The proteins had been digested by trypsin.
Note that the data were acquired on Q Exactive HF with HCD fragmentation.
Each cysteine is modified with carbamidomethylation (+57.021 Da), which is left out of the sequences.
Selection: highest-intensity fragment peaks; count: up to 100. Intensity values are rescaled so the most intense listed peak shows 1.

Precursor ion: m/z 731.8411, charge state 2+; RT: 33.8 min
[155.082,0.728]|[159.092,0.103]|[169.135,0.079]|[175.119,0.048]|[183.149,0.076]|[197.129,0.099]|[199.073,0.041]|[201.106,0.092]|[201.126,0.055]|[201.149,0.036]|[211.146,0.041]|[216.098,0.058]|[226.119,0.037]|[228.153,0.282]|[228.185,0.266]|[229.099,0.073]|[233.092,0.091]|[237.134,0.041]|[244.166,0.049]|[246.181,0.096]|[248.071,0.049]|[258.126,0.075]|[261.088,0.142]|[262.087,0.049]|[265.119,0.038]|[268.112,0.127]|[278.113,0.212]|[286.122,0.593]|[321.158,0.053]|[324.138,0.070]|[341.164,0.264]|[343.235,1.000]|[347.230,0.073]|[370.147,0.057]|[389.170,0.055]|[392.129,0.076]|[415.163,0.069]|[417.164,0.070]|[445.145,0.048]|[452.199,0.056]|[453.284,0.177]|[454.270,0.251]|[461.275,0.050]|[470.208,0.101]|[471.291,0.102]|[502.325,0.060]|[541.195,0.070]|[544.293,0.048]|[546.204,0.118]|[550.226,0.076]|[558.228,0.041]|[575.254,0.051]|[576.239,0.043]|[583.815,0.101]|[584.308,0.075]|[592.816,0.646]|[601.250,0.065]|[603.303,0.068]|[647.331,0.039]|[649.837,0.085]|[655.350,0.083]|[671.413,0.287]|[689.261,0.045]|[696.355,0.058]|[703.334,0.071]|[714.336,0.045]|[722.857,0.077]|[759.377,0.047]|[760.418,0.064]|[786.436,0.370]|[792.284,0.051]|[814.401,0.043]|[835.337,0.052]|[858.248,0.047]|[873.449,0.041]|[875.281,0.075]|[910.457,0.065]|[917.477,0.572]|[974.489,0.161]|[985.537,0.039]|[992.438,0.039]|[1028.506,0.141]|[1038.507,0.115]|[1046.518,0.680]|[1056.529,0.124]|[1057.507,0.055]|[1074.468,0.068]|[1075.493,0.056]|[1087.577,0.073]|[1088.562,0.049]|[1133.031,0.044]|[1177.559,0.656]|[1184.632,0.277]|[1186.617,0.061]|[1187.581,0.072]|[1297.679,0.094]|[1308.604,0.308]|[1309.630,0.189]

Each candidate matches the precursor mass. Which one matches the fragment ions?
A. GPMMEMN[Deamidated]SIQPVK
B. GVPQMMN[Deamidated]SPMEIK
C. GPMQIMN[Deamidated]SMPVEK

Option A, GPMMEMN[Deamidated]SIQPVK. Matching b and y ions: 15 for A, 1 for B and 5 for C.

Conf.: 0.99
Explained peaks: y3 = 343.235; b2 = 155.082; y9 = 1046.518; y10 = 1177.559; b3 = 286.122; y8 = 917.477; y7 = 786.436; y11 = 1308.604; y6 = 671.413; y4-NH3 = 454.270; y4-H2O = 453.284; internal ME = 261.088; y9-H2O = 1028.506; b3-H2O = 268.112; b5 = 546.204; y4 = 471.291; internal PV = 197.129; y2 = 246.181; internal PM-CO = 201.106; internal PV-CO = 169.135; internal MME = 392.129; a3 = 258.126; internal PM = 229.099; y12^2 = 703.334; b4 = 417.164; a4 = 389.170; b7 = 792.284; internal QP = 226.119